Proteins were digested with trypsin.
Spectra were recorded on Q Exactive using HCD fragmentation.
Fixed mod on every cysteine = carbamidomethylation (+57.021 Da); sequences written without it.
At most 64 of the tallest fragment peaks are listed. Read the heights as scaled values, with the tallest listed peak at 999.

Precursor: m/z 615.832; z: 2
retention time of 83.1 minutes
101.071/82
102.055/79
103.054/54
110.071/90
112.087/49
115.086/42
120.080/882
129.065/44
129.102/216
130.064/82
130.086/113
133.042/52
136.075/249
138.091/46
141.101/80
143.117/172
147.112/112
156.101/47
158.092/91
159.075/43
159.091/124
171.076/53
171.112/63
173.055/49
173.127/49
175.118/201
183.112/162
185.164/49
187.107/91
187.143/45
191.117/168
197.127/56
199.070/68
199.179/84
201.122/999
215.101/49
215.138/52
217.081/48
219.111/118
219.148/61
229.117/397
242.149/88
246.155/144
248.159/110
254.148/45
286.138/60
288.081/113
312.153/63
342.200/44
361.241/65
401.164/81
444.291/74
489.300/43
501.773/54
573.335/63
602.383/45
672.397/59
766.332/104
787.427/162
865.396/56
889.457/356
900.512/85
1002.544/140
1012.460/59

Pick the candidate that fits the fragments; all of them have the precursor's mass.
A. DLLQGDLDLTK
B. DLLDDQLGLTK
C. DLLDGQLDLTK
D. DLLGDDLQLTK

DLLGDDLQLTK, candidate D. The counts of b and y ions that match are 8 for A, 8 for B, 8 for C and 10 for D.

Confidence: 99%
Fragment annotation: 201.122 a2, 229.117 b2, 889.457 y8, 129.102 y1-H2O, 1002.544 y9, 130.086 y1-NH3, 288.081 internal GDD, 147.112 y1, 248.159 y2, 101.071 imm Q, 401.164 internal LGDD, 361.241 y3, 286.138 internal LGD, 501.773 y9^2, 602.383 y5, 342.200 b3, 489.300 y4